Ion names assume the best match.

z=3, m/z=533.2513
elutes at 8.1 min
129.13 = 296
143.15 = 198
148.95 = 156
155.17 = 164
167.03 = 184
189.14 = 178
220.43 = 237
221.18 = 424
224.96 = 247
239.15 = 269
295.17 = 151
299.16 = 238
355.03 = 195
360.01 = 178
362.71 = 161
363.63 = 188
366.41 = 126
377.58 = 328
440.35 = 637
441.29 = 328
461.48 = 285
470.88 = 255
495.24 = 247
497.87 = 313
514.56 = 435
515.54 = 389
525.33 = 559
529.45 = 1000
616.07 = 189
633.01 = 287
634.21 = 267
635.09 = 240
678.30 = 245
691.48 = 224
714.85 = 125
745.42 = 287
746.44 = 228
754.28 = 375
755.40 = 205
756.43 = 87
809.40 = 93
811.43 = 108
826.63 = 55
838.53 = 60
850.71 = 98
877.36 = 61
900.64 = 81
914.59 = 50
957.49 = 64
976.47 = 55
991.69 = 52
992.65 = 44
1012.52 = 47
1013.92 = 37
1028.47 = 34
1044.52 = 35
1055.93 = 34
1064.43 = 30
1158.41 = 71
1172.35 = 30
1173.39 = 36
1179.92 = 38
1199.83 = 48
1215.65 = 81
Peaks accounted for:
- 189.14: a2
- 377.58: b6 2+
- 440.35: y4
- 470.88: b8 2+
- 514.56: b9 2+
- 691.48: y12 2+
- 745.42: y7
- 754.28: b6
- 755.40: b6 13C
- 1158.41: b10
Top hit: SEDERHVSSMPAPR - 99%
Formula: C64H104N22O24S | Monoisotopic mass: 1596.7315 Da | Mass error: +0.4 ppm | Intensity explained: 24%

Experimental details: Sample: Mus musculus. The sample: strain: Swiss; material: brain synaptic membrane fraction; time: postnatal day 15; extract: immunoprecipitation, on-bead tryptic digest. Proteins were digested with trypsin. These are HCD spectra acquired on Orbitrap Fusion Lumos. Fragment tolerance: 0.5 m/z.